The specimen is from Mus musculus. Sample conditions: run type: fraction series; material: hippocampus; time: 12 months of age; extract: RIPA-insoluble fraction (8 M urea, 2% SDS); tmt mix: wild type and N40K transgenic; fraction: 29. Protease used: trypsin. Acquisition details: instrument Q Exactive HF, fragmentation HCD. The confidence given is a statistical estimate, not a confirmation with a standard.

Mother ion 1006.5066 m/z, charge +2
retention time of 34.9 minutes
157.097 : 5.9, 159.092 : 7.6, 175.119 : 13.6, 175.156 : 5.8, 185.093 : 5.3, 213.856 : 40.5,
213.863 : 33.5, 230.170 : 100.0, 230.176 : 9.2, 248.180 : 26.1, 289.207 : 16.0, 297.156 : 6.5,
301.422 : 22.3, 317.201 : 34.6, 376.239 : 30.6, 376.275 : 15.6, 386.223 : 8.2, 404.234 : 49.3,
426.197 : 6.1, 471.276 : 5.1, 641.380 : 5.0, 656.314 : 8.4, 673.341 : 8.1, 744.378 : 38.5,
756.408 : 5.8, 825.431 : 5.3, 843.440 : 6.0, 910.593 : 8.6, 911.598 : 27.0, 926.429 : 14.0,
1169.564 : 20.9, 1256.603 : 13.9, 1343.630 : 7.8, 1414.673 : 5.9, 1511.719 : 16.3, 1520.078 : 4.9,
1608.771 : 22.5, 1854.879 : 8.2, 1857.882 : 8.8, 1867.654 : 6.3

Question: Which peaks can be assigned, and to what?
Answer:
- 175.119: y1
- 673.341: y6
- 744.378: y7
- 1169.564: y11
- 1256.603: y12
- 1343.630: y13
- 1414.673: y14
- 1511.719: y15
- 1608.771: y16
- 317.201: b1
- 404.234: b2
- 756.408: b6
- 843.440: b7
- 656.314: y6-NH3
- 386.223: b2-H2O
- 825.431: b7-H2O
- 289.207: a1
- 376.239: a2
- 157.097: internal SP-CO
- 185.093: internal SP
- 297.156: internal PQA
- 426.197: internal PQAE
- 159.092: Imm-W
- 230.170: whole tag

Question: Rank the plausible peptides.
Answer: [TMT6plex]-SSPPASSPQAEAPTGGWR
Confidence: 99%
Alternative assignments: none found

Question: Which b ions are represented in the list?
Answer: b1, b2, b6 and b7.

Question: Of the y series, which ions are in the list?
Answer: y1, y6, y7, y11, y12, y13, y14, y15 and y16.

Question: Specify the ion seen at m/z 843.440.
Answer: The ion b7 accounts for m/z 843.440: the first 7 residues (SSPPASS), charge 1+.

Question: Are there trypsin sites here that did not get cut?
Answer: None present.